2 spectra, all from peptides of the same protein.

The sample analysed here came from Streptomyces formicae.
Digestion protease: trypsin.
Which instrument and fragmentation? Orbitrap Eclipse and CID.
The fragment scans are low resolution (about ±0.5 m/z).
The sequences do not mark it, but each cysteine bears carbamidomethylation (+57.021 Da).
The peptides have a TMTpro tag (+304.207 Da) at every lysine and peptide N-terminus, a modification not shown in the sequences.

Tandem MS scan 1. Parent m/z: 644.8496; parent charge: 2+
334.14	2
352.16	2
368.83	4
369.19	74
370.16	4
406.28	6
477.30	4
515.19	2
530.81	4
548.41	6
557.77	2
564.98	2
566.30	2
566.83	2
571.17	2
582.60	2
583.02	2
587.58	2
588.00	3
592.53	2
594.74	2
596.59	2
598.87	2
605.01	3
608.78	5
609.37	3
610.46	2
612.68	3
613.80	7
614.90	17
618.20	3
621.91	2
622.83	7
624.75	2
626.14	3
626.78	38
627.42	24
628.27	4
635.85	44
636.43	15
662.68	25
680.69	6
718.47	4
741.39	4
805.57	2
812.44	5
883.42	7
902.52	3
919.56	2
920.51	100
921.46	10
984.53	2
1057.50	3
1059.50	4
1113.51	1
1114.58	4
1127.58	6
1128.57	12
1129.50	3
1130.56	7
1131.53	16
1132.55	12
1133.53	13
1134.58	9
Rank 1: TAAGISDHGR
How sure: firm
Also possible: n/a
Assigned peaks: 920.51 -> b7, 369.19 -> y3, 635.85 -> precursor-H2O++, 921.46 -> b7 iso1, 883.42 -> y9, 548.41 -> b3, 406.28 -> b1, 812.44 -> y8, 741.39 -> y7, 370.16 -> y3 iso1, 718.47 -> b5, 477.30 -> b2, 1114.58 -> b9, 1057.50 -> b8, 902.52 -> b7-H2O

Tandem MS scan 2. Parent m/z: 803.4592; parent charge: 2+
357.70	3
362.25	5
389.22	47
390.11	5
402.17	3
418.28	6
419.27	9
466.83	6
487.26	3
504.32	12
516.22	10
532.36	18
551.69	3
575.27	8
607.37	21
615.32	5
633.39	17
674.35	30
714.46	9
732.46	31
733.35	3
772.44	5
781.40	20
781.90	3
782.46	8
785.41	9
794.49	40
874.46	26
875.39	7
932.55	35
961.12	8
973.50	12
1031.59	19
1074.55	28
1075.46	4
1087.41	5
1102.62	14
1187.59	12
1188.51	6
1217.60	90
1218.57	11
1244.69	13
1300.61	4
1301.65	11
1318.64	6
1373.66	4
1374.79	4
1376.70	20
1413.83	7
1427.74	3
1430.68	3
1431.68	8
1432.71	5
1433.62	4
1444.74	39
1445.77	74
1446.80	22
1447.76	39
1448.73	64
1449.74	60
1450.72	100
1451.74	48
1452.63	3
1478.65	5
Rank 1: GGLTVAEVADTLR
How sure: firm
Also possible: n/a
Assigned peaks: 1217.60 -> b10, 389.22 -> y3, 794.49 -> precursor-H2O++, 932.55 -> b7, 732.46 -> b5, 674.35 -> y6, 1074.55 -> y10, 874.46 -> y8, 1031.59 -> b8, 532.36 -> b3, 633.39 -> b4, 1102.62 -> b9, 1244.69 -> y12, 1187.59 -> y11, 973.50 -> y9, 504.32 -> a3 or y4, 1218.57 -> b10 iso1, 785.41 -> y7-H2O or b6-H2O, 419.27 -> b2, 714.46 -> b5-H2O, 1431.68 -> b12, 575.27 -> y5, 1413.83 -> b12-H2O, 875.39 -> y8 iso1, 1318.64 -> b11, 1188.51 -> y11 iso1, 362.25 -> b1, 1432.71 -> b12 iso1, 390.11 -> y3 iso1, 615.32 -> b4-H2O, 1075.46 -> y10 iso1, 1300.61 -> b11-H2O, 733.35 -> b5 iso1

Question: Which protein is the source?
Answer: Phosphodiester glycosidase domain-containing protein (KY5_0768, A0A291Q2S0).

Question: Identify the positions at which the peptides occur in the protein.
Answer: TAAGISDHGR (335-344), GGLTVAEVADTLR (359-371).

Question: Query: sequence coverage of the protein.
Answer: 23 of its 430 residues (5%).